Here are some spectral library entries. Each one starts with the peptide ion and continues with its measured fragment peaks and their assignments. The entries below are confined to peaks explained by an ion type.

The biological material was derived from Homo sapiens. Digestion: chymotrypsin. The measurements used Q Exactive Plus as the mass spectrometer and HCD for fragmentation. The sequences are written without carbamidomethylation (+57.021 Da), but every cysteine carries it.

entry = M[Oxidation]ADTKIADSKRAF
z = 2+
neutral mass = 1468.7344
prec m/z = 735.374
|mass|rel. int.|annotation|
|---:|---:|---:|
|120.081|10|F immonium|
|219.080|18|b2|
|334.107|13|b3|
|435.153|14|b4|
|568.824|34|y10++|
|608.353|28|y5|
|612.334|11|b6-CH4SO|
|626.332|15|y11++|
|676.332|10|b6|
|703.373|100|precursor-CH4SO++|
|723.373|18|y6|
|726.370|30|precursor-H2O++|
|794.412|47|y7|
|862.394|9|b8|
|907.498|42|y8|
|1035.582|11|y9|
Certainty: 99%